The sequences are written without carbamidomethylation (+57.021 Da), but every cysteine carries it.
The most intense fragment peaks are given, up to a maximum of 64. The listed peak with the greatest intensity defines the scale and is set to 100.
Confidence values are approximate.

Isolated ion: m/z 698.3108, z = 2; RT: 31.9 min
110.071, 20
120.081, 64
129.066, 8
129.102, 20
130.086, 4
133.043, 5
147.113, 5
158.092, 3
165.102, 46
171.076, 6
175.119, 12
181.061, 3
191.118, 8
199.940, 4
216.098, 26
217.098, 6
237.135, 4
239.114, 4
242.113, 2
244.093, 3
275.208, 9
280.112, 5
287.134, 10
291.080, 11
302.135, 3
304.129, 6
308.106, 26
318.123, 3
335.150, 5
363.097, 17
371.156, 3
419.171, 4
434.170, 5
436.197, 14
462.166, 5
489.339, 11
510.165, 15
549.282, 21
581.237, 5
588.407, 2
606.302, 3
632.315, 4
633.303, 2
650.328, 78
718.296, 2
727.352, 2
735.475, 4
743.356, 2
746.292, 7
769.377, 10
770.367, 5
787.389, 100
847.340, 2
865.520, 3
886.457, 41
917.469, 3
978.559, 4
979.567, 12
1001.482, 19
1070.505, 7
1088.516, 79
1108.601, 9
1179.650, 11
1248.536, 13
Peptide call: FCSDVHTLTCR
Certainty: 0.99
Formula: C57H90N18O19S2
Error: -0.0 ppm
Explained intensity: 70%
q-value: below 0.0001
Precursor neutral mass: 1394.607 Da
Order not fixed by the main ion series: none
What each peak is:
110.071, 20 H immonium
120.081, 64 F immonium
129.066, 8 ?
129.102, 20 ?
130.086, 4 ?
133.043, 5 C(cam) immonium
147.113, 5 ?
158.092, 3 y1-NH3
165.102, 46 ?
171.076, 6 ?
175.119, 12 y1
181.061, 3 ?
191.118, 8 ?
199.940, 4 ?
216.098, 26 ?
217.098, 6 ?
237.135, 4 int. VH
239.114, 4 int. HT
242.113, 2 ?
244.093, 3 ?
275.208, 9 ?
280.112, 5 a2
287.134, 10 ?
291.080, 11 ?
302.135, 3 int. SDV
304.129, 6 ?
308.106, 26 b2
318.123, 3 y2-NH3
335.150, 5 y2
363.097, 17 int. CSD
371.156, 3 ?
419.171, 4 y3-NH3
434.170, 5 ?
436.197, 14 y3
462.166, 5 int. CSDV
489.339, 11 ?
510.165, 15 b4
549.282, 21 y4
581.237, 5 ?
588.407, 2 ?
606.302, 3 ?
632.315, 4 y5-H2O
633.303, 2 y5-NH3
650.328, 78 y5
718.296, 2 a6
727.352, 2 ?
735.475, 4 ?
743.356, 2 ?
746.292, 7 b6
769.377, 10 y6-H2O
770.367, 5 y6-NH3
787.389, 100 y6
847.340, 2 b7
865.520, 3 ?
886.457, 41 y7
917.469, 3 ?
978.559, 4 ?
979.567, 12 ?
1001.482, 19 y8
1070.505, 7 y9-H2O
1088.516, 79 y9
1108.601, 9 ?
1179.650, 11 ?
1248.536, 13 y10
Probable second peptide in the scan: TNAENEFVTIKK/2 at m/z 697.37, with y1 147.113; b2 216.098; y2 275.208; b3 287.134; y4 489.339; y5 588.407; y6 735.475; y8 978.559

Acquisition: organism=Schistosoma mansoni. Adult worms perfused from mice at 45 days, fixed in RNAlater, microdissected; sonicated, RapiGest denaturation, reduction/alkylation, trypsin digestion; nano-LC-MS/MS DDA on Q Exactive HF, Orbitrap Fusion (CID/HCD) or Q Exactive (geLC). Recorded for this sample: material: esophageal fragment; time: adult, 45 days after mouse infection. Protein cleavage by trypsin.